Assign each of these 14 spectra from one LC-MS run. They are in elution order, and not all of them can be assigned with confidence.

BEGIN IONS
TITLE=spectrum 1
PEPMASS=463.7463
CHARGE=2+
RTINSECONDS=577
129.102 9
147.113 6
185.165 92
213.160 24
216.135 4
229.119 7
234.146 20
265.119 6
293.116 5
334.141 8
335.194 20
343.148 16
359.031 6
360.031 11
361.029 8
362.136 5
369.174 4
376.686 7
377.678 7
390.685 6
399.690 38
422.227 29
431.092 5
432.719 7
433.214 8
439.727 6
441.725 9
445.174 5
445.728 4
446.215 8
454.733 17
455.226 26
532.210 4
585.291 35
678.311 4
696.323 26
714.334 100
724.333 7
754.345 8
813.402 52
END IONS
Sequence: no peptide assigned

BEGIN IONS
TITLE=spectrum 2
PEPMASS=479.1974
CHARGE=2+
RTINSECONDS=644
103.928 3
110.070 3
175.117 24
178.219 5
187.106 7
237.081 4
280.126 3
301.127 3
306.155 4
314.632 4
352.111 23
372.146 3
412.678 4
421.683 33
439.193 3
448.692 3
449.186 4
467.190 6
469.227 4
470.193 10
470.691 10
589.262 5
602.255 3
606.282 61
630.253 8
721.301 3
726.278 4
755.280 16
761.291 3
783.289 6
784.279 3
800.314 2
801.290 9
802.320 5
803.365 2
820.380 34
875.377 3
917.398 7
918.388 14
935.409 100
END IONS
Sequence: DVDHYMR with a sodium ion in place of a proton (+21.982 Da); the site is not settled
Chance of being right: 0.90
Explained peaks: 175.117: y1, 306.155: y2, 469.227: y3, 606.282: y4, 721.301: y5, 820.380: y6, 237.081: b2, 352.111: b3, 783.289: b6, 589.262: y4-NH3, 803.365: y6-NH3, 755.280: a6, 470.193: p-H2O^2+, 470.691: p-NH3^2+, 301.127: internal HY, 110.070: imm H

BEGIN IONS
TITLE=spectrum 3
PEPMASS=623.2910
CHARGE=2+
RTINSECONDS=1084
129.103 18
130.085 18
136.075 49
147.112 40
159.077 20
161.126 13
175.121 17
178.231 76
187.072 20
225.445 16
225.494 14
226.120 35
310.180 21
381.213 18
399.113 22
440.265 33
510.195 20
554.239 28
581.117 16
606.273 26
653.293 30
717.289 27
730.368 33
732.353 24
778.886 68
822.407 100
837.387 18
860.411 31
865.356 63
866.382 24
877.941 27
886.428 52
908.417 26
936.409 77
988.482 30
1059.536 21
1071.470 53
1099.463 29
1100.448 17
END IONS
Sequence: DAAQQSLEAYK and a sodium ion in place of a proton (+21.982 Da), position not fixed by the fragments
Chance of being right: 0.90
Explained peaks: 147.112: y1, 310.180: y2, 381.213: y3, 732.353: y6, 860.411: y7, 988.482: y8, 187.072: b2, 865.356: b8, 936.409: b9, 1099.463: b10, 129.103: y1-H2O, 130.085: y1-NH3, 159.077: a2, 1071.470: a10, 136.075: imm Y

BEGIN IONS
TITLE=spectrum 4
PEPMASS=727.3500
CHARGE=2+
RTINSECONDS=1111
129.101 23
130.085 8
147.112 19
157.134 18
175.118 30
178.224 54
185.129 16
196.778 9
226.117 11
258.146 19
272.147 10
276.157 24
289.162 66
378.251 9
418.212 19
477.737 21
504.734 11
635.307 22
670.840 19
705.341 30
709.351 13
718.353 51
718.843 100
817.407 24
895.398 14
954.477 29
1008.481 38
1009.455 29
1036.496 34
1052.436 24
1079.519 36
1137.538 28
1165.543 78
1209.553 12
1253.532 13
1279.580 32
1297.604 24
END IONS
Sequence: no reliable match

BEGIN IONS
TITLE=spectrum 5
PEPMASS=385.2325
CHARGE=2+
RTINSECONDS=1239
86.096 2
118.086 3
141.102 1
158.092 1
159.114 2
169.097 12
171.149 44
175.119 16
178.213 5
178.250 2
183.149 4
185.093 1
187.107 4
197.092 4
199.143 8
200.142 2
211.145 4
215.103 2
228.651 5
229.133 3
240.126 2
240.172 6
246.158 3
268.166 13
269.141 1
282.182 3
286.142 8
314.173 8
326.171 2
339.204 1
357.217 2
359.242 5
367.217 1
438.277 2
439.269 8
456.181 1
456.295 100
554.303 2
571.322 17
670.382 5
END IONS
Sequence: VVDPLAR
Chance of being right: 0.99
Calculated mass: 768.4494 Da
Share of listed intensity explained: 78%
Explained peaks: 175.119: y1, 246.158: y2, 359.242: y3, 456.295: y4, 228.651: y4^2+, 571.322: y5, 670.382: y6, 199.143: b2, 314.173: b3, 158.092: y1-NH3, 229.133: y2-NH3, 439.269: y4-NH3, 554.303: y5-NH3, 171.149: a2, 183.149: internal PL-CO, 187.107: internal VD-CO, 211.145: internal PL, 215.103: internal VD, 282.182: internal PLA, 326.171: internal DPL, 86.096: imm L/I

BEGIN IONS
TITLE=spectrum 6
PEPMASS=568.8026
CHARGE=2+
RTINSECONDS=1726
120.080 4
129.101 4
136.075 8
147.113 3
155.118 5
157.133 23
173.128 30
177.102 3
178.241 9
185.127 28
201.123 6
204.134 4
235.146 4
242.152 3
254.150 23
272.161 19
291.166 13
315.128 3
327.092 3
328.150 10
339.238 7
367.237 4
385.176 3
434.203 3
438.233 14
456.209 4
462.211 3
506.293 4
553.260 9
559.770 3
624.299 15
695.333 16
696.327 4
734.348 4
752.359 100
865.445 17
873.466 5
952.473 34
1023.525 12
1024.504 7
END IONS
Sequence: LASIGAADFSGK
Chance of being right: 0.99
Calculated mass: 1135.5873 Da
Share of listed intensity explained: 82%
Protein: Uncharacterized protein (I4F81_000395, A0ACC3BJ52)
Protein positions: 231-242
Explained peaks: 147.113: y1, 204.134: y2, 291.166: y3, 438.233: y4, 553.260: y5, 624.299: y6, 695.333: y7, 752.359: y8, 865.445: y9, 952.473: y10, 1023.525: y11, 185.127: b2, 272.161: b3, 129.101: y1-H2O, 734.348: y8-H2O, 254.150: b3-H2O, 367.237: b4-H2O, 157.133: a2, 173.128: internal SI-CO, 201.123: internal SI, 242.152: internal IGA, 315.128: internal GAAD, 120.080: imm F

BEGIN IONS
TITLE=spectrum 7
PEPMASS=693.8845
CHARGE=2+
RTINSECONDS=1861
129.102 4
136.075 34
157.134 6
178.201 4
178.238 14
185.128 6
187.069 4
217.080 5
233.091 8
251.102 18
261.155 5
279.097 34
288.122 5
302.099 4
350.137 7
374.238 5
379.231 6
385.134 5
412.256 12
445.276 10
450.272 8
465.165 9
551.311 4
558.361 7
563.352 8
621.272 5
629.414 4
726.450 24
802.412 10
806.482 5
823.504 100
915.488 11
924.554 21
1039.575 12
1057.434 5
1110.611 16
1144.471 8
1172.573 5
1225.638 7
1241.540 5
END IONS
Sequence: AITSVINAADVQGK
Chance of being right: 0.60
Explained peaks: 802.412: y8, 915.488: y9, 185.128: b2, 129.102: y1-H2O, 157.134: a2

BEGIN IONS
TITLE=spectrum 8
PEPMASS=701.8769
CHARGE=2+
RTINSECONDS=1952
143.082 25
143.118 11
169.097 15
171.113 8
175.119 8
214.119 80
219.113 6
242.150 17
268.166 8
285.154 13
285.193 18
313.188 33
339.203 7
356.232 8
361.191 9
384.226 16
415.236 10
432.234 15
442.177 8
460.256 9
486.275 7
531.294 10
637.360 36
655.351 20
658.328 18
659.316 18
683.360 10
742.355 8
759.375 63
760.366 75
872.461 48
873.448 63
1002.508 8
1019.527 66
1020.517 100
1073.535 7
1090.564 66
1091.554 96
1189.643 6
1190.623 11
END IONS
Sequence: AAAVAFITNT(-h2o)ASQR
Chance of being right: 0.50
Could also be: AAAVAFITNTAS(-h2o)QR (0.35)
Explained peaks for the leading candidate: 175.119: y1, 658.328: y6, 759.375: y7, 872.461: y8, 1019.527: y9, 1090.564: y10, 1189.643: y11, 143.082: b2, 214.119: b3, 313.188: b4, 384.226: b5, 531.294: b6, 742.355: y7-NH3, 1002.508: y9-NH3, 1073.535: y10-NH3, 285.193: a4, 356.232: a5, 143.118: internal AV-CO, 171.113: internal AV, 219.113: internal AF, 242.150: internal AAV

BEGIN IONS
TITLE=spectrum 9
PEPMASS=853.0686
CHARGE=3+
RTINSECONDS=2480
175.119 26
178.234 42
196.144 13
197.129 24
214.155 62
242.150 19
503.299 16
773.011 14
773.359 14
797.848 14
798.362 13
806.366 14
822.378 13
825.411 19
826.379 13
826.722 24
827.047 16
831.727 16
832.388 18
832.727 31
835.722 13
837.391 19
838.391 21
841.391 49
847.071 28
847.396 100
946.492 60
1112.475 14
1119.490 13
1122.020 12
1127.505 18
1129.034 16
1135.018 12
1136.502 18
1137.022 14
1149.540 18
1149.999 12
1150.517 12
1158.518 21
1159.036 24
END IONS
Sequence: QIFSEHQILSSTSDSNLESQLR, carrying a calcium ion in place of two protons (+37.947 Da) at an undetermined site
Chance of being right: 0.30
Explained peaks: 175.119: y1, 503.299: y4, 946.492: y8, 825.411: y15^2+, 1158.518: y20^2+, 242.150: b2, 806.366: b14^2+, 1149.540: y20-H2O^2+, 1149.999: y20-NH3^2+, 797.848: b14-NH3^2+, 214.155: a2, 847.071: p-H2O^3+, 847.396: p-NH3^3+

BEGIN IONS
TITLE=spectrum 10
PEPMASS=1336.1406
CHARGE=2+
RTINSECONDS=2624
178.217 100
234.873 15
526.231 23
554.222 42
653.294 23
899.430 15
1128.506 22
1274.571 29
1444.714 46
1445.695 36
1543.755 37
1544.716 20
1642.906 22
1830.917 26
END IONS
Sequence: SVDDHVTSGMVVGLGTGSTAYYAVER
Chance of being right: 0.60
Explained peaks: 1444.714: y14, 1830.917: y18, 554.222: b5, 653.294: b6, 1128.506: b11, 526.231: a5

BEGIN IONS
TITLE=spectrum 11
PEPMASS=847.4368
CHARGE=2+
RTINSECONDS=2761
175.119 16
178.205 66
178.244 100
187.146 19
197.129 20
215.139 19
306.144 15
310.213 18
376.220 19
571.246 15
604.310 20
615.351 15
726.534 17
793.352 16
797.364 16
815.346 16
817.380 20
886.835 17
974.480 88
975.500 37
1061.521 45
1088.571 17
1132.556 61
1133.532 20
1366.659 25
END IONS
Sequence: ITLSFASPASDLDGTAK
Chance of being right: 0.90
Calculated mass: 1692.8570 Da
Share of listed intensity explained: 52%
Protein: Uncharacterized protein (I4F81_006292, A0ACC3C0W0)
Protein positions: 67-83
Explained peaks: 376.220: y4, 974.480: y10, 1061.521: y11, 1132.556: y12, 1366.659: y14, 215.139: b2, 975.500: b10, 197.129: b2-H2O, 310.213: b3-H2O, 615.351: b6-H2O, 187.146: a2, 306.144: internal SFA

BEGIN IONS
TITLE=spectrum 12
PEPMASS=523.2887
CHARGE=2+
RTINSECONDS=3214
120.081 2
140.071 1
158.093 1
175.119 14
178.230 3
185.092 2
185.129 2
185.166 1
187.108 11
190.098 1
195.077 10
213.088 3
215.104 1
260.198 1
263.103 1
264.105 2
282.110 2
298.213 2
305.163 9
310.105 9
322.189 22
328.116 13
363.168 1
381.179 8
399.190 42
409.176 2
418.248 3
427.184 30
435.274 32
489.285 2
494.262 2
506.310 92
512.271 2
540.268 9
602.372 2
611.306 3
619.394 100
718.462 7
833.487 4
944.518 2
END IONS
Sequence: ET(-h2o)DVLALFR
Chance of being right: 0.70
Could also be: E(-h2o)TDVLALFR (0.20)
Explained peaks for the leading candidate: 175.119: y1, 322.189: y2, 435.274: y3, 506.310: y4, 619.394: y5, 718.462: y6, 833.487: y7, 213.088: b2, 328.116: b3, 427.184: b4, 540.268: b5, 611.306: b6, 158.093: y1-NH3, 305.163: y2-NH3, 418.248: y3-NH3, 489.285: y4-NH3, 602.372: y5-NH3, 195.077: b2-H2O, 310.105: b3-H2O, 409.176: b4-H2O, 185.092: a2, 399.190: a4, 512.271: a5, 185.129: internal LA, 187.108: internal DV-CO, 215.104: internal DV, 298.213: internal LAL, 120.081: imm F

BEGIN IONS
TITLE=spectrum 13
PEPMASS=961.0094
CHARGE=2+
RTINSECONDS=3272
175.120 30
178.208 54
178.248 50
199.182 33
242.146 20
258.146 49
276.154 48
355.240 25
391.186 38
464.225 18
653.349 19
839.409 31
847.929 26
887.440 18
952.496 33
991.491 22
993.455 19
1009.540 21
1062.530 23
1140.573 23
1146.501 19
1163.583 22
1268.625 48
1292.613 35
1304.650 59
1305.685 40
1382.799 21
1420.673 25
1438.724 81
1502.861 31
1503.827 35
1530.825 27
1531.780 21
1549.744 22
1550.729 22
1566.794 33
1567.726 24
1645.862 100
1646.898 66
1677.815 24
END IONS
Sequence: ILQQGIQMGAIELLDEK with a sodium ion in place of a proton (+21.982 Da) (unlocalised)
Chance of being right: 0.90
Protein: Uncharacterized protein (I4F81_003334, A0ACC3BRW8)
Protein positions: 854-870
Explained peaks: 276.154: y2, 391.186: y3, 952.496: y8, 1140.573: y10, 1268.625: y11, 1438.724: y13, 1566.794: y14, 847.929: y15^2+, 355.240: b3, 1304.650: b12, 1530.825: b14, 1645.862: b15, 258.146: y2-H2O, 991.491: y9-H2O, 1549.744: y14-NH3, 1677.815: y15-NH3, 839.409: y15-NH3^2+, 199.182: a2

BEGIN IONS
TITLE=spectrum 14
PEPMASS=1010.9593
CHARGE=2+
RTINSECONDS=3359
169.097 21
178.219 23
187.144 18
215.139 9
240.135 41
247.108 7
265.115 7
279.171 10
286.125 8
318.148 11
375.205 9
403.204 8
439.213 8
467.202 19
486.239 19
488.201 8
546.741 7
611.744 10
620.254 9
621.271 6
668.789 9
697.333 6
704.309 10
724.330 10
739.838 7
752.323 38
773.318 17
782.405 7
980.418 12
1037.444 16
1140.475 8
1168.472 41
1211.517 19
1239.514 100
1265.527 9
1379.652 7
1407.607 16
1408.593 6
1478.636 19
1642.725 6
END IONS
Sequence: ANSGHPGMPMGMAPAAYTLF
Chance of being right: 0.99
Calculated mass: 2019.9005 Da
Share of listed intensity explained: 73%
Protein: Uncharacterized protein (I4F81_011448, A0ACC3CFC2)
Protein positions: 92-111
Explained peaks: 279.171: y2, 782.405: y7, 467.202: b5, 621.271: b7, 752.323: b8, 980.418: b10, 1037.444: b11, 1168.472: b12, 1239.514: b13, 620.254: b13^2+, 668.789: b14^2+, 1407.607: b15, 704.309: b15^2+, 1478.636: b16, 611.744: b13-NH3^2+, 1140.475: a12, 1211.517: a13, 169.097: internal AP, 187.144: internal TL-CO, 215.139: internal TL, 240.135: internal APA, 286.125: internal PGM, 488.201: internal PMGMA

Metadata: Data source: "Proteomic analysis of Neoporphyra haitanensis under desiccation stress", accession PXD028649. Organism(s): Pyropia haitanensis. Sample details: material: thalli; treatment: desiccation to 5% relative water content. For digestion, trypsin was used. Precursors were fragmented using HCD; instrument: Orbitrap Fusion Lumos.